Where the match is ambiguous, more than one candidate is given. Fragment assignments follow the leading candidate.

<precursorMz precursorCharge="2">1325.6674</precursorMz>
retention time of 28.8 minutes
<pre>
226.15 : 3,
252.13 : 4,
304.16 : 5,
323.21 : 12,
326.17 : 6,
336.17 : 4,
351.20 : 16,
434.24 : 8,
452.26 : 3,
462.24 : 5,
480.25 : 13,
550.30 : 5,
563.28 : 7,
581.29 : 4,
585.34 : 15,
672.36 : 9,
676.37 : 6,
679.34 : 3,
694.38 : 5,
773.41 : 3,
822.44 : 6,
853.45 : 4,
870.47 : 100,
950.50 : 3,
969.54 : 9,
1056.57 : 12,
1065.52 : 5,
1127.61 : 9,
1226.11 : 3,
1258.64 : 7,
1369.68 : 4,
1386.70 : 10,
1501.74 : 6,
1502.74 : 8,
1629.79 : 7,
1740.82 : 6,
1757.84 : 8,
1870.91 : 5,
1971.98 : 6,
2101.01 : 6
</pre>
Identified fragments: {"252.13": "internal PGP", "304.16": "y2", "326.17": "internal PVE", "336.17": "b5-H2O", "351.20": "internal PGPV", "480.25": "internal PGPVE", "550.30": "b7", "581.29": "internal PGPVET", "585.34": "y5", "672.36": "y6", "679.34": "b8", "773.41": "y7", "853.45": "y8-NH3", "870.47": "y8", "969.54": "y9", "1056.57": "y10", "1127.61": "y11", "1226.11": "y23(2+)", "1258.64": "y12", "1369.68": "y13-NH3", "1386.70": "y13", "1501.74": "y14", "1502.74": "y14 isotope", "1629.79": "y15", "1740.82": "y16-NH3", "1757.84": "y16", "1870.91": "y17", "1971.98": "y18", "2101.01": "y19"}
Shortlist:
1. AGAPGPVETIQQDQMASVPTSPAIER [0.99]
Molecular formula: C112H184N32O40S | Theoretical neutral mass: 2649.3068 Da | Error: +5.1 ppm | Intensity explained: 82% | Cleavages seen: 17 of 25 | Protein match: Peptidoglycan-associated lipoprotein (pal, A0A0K2GHI1) | Location: 45-70 | Neutral mass: 2649.320 Da

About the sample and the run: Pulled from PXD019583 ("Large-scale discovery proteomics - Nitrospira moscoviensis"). Source organism: Nitrospira moscoviensis. The sample: strain: M-1; genome: NZ_CP011801.1; material: cells; medium: NOB mineral salts medium with nitrite; setting: membrane bioreactor, steady state; extract: membrane protein fraction (DDM solubilised). The sample was digested using trypsin. MS instrument: Q Exactive.